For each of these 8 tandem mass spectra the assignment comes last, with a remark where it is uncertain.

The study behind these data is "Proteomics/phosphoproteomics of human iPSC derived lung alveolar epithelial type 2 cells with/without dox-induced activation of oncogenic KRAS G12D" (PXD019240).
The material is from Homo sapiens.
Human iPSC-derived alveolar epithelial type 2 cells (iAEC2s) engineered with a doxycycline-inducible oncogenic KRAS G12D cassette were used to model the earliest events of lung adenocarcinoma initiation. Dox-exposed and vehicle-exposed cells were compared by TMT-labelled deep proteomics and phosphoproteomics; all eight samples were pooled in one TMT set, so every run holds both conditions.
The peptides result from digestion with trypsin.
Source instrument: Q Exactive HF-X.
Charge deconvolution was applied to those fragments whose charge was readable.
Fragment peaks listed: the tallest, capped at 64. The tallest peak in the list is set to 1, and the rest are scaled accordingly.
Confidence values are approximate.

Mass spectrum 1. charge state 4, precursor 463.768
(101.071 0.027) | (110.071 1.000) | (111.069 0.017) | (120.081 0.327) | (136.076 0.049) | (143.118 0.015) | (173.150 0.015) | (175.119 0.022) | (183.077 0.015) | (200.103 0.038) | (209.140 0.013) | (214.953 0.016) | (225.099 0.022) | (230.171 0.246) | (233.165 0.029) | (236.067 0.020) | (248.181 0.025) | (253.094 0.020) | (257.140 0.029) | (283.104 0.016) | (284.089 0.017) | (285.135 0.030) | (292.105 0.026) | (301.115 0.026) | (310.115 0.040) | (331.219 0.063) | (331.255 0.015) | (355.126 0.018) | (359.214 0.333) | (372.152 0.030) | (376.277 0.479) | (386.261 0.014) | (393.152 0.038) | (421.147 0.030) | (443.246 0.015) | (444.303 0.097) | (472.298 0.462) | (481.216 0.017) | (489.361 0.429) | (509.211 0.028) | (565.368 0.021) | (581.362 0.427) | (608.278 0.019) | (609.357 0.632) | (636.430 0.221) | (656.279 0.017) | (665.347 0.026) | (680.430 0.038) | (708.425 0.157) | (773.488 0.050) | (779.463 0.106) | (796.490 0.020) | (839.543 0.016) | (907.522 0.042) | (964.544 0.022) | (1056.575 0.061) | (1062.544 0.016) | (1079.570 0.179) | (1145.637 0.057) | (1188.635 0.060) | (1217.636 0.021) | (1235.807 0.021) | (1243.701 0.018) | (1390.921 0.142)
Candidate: [TMT6plex]-ELHVAQGDHFIK[TMT6plex]
Match confidence: 99%
Other contenders: none in contention
Calculated mass: 1851.0409 Da | From protein: Thioredoxin domain-containing protein 5 (TXNDC5, Q8NBS9) | Specificity: one end was not made by the enzyme
Peak labels:
101.071	Q immonium
110.071	H immonium
120.081	F immonium
200.103	int. AQ
225.099	int. DH-CO
230.171	whole tag
253.094	int. DH
257.140	int. HF-CO
285.135	int. HF
301.115	int. QGD
310.115	int. GDH
331.219	a1
359.214	b1
372.152	int. AQGD
376.277	y1
444.303	a2
472.298	b2
489.361	y2
581.362	a3
609.357	b3
636.430	y3
680.430	a4
708.425	b4
773.488	y4
779.463	b5
907.522	b6
964.544	b7
1056.575	y7-NH3
1062.544	b8-NH3
1079.570	b8
1243.701	y9

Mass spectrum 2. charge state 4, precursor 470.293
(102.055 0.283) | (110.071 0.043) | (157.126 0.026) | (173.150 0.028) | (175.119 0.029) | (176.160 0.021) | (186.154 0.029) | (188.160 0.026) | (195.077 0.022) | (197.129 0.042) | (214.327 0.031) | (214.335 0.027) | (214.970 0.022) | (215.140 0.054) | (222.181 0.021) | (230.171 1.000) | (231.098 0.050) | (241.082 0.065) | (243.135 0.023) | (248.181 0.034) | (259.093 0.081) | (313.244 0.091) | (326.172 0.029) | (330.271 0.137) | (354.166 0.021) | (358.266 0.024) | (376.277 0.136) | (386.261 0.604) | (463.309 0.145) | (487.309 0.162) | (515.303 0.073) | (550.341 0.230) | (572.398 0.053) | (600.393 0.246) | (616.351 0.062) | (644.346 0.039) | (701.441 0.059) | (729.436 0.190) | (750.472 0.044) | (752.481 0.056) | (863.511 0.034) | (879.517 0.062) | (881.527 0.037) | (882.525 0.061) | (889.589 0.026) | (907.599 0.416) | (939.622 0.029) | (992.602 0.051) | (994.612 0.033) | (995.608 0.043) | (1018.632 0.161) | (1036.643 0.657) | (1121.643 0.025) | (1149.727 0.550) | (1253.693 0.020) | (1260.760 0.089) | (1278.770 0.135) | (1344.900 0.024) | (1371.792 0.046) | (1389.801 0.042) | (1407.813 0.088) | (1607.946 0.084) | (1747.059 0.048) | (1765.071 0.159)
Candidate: LK[TMT6plex]EEIEK[TMT6plex]SSK[TMT6plex]
Match confidence: 99%
Other contenders: none in contention
Calculated mass: 1877.1442 Da | From protein: DNA repair protein RAD50 (RAD50, Q92878)
Peak labels:
102.055	E immonium
215.140	int. EI-CO
230.171	whole tag
231.098	int. EE-CO
241.082	int. EE-H2O
243.135	int. EI
259.093	int. EE
358.266	y1-H2O
376.277	y1
463.309	y2
487.309	int. K[TMT6plex]E
550.341	y3
572.398	a3
600.393	b3
616.351	int. K[TMT6plex]EE
701.441	a4
729.436	b4
889.589	y4-H2O
907.599	y4
1018.632	y5-H2O
1036.643	y5
1149.727	y6
1260.760	y7-H2O
1278.770	y7
1389.801	y8-H2O
1407.813	y8
1747.059	y9-H2O
1765.071	y9

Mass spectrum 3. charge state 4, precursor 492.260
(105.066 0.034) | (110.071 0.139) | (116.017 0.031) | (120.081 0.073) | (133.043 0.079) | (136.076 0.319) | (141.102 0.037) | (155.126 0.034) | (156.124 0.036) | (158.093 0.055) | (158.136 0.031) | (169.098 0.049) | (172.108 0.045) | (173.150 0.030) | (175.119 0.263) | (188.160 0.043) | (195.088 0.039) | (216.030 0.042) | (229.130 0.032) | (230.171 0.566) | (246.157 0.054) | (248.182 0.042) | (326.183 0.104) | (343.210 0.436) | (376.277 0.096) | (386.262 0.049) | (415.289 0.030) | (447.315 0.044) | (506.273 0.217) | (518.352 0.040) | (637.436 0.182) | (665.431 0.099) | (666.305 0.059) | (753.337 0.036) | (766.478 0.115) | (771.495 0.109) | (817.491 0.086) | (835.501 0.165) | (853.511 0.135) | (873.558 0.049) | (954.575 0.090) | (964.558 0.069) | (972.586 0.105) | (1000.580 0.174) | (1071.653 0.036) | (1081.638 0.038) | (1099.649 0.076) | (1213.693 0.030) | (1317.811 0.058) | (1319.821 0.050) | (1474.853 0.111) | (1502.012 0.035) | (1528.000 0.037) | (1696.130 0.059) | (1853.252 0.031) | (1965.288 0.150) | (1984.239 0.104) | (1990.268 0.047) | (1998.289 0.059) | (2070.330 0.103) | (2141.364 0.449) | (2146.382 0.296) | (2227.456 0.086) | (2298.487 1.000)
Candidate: LK[TMT6plex]GHTSFVNSC[Carbamidomethyl]YPAR
Match confidence: 99%
Other contenders: none in contention
Calculated mass: 1965.0094 Da | From protein: U5 small nuclear ribonucleoprotein 40 kDa protein (SNRNP40, Q96DI7)
Peak labels:
110.071	H immonium
120.081	F immonium
133.043	C(cam) immonium
136.076	Y immonium
158.093	y1-NH3
172.108	y3++
175.119	y1
229.130	y2-NH3
230.171	whole tag
246.157	y2
326.183	y3-NH3
343.210	y3
506.273	y4
637.436	a4
665.431	b4
666.305	y5
753.337	y6
766.478	b5
835.501	b6-H2O
853.511	b6
972.586	a7
1000.580	b7
1071.653	a8
1081.638	b8-H2O
1099.649	b8
1213.693	b9

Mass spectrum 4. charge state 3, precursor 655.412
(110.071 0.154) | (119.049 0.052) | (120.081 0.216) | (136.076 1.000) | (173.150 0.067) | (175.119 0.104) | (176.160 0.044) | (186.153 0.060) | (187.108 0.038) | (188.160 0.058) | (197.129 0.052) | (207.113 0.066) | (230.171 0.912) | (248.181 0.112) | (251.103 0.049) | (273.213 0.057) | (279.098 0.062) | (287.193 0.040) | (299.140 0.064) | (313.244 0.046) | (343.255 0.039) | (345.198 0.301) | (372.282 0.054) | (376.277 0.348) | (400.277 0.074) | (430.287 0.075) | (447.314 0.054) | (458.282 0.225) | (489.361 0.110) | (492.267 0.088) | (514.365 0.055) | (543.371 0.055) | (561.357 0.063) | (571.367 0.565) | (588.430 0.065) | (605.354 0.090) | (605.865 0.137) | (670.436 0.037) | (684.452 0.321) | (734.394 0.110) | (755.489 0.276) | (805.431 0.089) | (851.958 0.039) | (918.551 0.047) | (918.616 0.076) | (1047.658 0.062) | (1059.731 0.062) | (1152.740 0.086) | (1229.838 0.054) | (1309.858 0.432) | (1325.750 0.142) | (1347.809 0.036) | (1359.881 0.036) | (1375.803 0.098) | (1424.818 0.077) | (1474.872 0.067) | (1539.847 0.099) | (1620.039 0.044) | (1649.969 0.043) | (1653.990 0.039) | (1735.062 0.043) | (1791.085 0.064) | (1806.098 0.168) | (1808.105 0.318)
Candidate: [TMT6plex]-DFLEAVNK[TMT6plex]VIK[TMT6plex] at M+1
Match confidence: 99%
Other contenders: none in contention
Calculated mass: 1962.2122 Da | From protein: 26S proteasome regulatory subunit 7 (PSMC2, P35998)
Peak labels:
120.081	F immonium
230.171	whole tag
345.198	b1
376.277	y1
489.361	y2
492.267	b2
588.430	y3
605.354	b3
734.394	b4
805.431	b5
1059.731	y5
1229.838	y7
1347.809	a8
1375.803	b8
1474.872	b9

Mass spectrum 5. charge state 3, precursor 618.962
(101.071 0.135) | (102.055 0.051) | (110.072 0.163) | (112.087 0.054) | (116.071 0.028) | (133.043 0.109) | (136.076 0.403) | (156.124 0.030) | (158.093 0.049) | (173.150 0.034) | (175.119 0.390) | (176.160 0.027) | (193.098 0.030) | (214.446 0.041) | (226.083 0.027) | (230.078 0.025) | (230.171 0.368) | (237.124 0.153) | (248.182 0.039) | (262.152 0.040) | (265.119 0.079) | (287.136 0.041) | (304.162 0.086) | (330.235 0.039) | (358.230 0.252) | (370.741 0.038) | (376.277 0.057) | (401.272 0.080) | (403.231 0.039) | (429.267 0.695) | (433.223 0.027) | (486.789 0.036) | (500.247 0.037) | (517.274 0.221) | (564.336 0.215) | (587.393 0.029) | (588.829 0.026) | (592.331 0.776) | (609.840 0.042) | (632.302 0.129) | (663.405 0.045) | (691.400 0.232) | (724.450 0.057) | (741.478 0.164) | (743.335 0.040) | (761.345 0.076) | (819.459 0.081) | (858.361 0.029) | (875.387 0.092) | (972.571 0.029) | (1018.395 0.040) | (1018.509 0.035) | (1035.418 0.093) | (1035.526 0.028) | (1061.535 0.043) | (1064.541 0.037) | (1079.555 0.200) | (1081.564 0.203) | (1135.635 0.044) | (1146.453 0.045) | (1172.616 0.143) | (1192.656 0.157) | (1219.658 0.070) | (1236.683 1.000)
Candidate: [TMT6plex]-QAYVQC[Carbamidomethyl]NEDNVER at M+1
Match confidence: 99%
Other contenders: none in contention
Calculated mass: 1852.8577 Da | From protein: Cytoplasmic dynein 2 intermediate chain 1 (DYNC2I1, Q8WVS4)
Peak labels:
101.071	Q immonium
102.055	E immonium
112.087	R-NH3 immonium
133.043	C(cam) immonium
136.076	Y immonium
158.093	y1-NH3
175.119	y1
230.078	int. DN
230.171	whole tag
287.136	y2-NH3
304.162	y2
330.235	a1
358.230	b1
401.272	a2
403.231	y3
429.267	b2
500.247	y4-NH3
517.274	y4
564.336	a3
592.331	b3
632.302	y5
663.405	a4
691.400	b4
743.335	y6-H2O
761.345	y6
819.459	b5
858.361	y7-NH3
875.387	y7
1018.395	y8-NH3
1035.418	y8
1146.453	y9-NH3

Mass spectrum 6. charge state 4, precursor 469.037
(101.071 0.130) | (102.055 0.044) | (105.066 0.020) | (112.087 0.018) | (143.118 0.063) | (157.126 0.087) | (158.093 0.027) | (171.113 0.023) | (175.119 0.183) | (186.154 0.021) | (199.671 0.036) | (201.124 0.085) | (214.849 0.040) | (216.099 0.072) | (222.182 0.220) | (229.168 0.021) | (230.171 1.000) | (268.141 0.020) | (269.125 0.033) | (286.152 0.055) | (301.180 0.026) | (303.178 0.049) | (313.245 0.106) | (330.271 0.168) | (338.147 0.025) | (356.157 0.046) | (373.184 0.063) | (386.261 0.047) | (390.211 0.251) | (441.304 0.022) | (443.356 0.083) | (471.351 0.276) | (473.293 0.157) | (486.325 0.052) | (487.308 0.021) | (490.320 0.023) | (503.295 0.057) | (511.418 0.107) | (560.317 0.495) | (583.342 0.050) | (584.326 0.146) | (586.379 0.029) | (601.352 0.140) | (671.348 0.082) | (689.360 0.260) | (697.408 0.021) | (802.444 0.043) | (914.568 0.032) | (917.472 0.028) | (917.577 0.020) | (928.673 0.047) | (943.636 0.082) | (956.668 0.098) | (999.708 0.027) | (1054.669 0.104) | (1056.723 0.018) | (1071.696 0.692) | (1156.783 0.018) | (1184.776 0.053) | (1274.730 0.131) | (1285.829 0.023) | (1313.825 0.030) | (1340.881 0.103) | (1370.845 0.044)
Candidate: K[TMT6plex]LQK[TMT6plex]DLEGLSQR
Match confidence: 70%
Other contenders: [TMT6plex]-KLQK[TMT6plex]DLEGLSQR (25%)
Same sequence; the site is what is uncertain.
From protein: Myosin-9 (MYH9, P35579)
Peak labels (first sequence):
101.071	Q immonium
102.055	E immonium
112.087	R-NH3 immonium
143.118	int. GL-CO
158.093	y1-NH3
171.113	int. GL
175.119	y1
201.124	int. LS
216.099	int. SQ
230.171	whole tag
286.152	y2-NH3
303.178	y2
330.271	a1
373.184	y3-NH3
390.211	y3
443.356	a2
471.351	b2
473.293	int. K[TMT6plex]D
486.325	int. QK[TMT6plex]
503.295	y4
560.317	y5
586.379	int. K[TMT6plex]DL
601.352	int. QK[TMT6plex]D
671.348	y6-H2O
689.360	y6
802.444	y7
917.472	y8
928.673	a4
956.668	b4
1054.669	b5-NH3
1071.696	b5
1156.783	a6
1184.776	b6
1274.730	y9
1285.829	a7
1313.825	b7
1370.845	b8

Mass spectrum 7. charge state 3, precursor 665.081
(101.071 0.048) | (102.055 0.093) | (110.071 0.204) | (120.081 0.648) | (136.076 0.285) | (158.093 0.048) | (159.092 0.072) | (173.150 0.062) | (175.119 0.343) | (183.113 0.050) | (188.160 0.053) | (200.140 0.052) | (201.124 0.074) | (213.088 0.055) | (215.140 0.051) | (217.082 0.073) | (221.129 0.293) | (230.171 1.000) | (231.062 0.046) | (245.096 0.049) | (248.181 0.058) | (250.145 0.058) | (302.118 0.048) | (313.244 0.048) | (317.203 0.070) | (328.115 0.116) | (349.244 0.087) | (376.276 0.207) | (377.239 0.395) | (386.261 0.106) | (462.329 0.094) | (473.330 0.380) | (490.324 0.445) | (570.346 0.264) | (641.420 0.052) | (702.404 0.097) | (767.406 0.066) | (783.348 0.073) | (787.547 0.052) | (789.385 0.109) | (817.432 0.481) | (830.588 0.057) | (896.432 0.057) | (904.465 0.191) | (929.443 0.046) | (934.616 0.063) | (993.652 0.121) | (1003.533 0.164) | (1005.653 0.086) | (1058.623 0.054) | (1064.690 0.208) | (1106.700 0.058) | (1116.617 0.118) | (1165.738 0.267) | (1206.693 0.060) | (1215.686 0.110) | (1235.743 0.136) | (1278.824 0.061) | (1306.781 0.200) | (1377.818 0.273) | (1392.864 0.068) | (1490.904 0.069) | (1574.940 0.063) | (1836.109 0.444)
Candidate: [TMT6plex]-SLK[TMT6plex]FATEAAITILR at M+1
Match confidence: 99%
Other contenders: none in contention
Calculated mass: 1991.2185 Da | From protein: T-complex protein 1 subunit alpha (TCP1, P17987)
Peak labels:
102.055	E immonium
120.081	F immonium
158.093	y1-NH3
175.119	y1
230.171	whole tag
317.203	b1
787.547	b3
934.616	b4
1005.653	b5
1058.623	y10
1106.700	b6
1235.743	b7
1306.781	b8
1377.818	b9
1490.904	b10

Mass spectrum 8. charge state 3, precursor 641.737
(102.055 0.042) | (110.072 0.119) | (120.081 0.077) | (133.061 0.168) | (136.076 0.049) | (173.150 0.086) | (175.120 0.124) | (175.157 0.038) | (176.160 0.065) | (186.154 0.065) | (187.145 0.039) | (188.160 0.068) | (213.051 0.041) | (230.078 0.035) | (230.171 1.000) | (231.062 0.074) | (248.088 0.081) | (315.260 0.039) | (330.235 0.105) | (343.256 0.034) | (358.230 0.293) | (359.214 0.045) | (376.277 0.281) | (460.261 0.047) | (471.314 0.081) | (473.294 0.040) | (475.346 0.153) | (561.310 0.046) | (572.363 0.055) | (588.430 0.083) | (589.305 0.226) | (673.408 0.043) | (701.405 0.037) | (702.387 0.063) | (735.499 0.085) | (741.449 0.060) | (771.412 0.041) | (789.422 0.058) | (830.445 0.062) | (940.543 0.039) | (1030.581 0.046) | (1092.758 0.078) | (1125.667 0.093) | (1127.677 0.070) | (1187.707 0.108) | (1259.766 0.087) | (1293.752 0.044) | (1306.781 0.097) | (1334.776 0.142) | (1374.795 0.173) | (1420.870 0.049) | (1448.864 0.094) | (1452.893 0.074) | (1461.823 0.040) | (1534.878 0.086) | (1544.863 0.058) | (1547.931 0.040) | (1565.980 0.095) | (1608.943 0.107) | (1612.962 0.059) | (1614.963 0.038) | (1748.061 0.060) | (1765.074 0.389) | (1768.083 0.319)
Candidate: [TMT6plex]-QLTEEK[TMT6plex]FIVK[TMT6plex] at M+1
Match confidence: 99%
Other contenders: none in contention
Calculated mass: 1921.1857 Da | From protein: 26S proteasome regulatory subunit 10B (PSMC6, P62333)
Peak labels:
102.055	E immonium
120.081	F immonium
230.171	whole tag
330.235	a1
358.230	b1
376.277	y1
471.314	b2
475.346	y2
572.363	b3
588.430	y3
673.408	a4
701.405	b4
735.499	y4
830.445	b5
1092.758	y5
1187.707	b6
1306.781	a7
1334.776	b7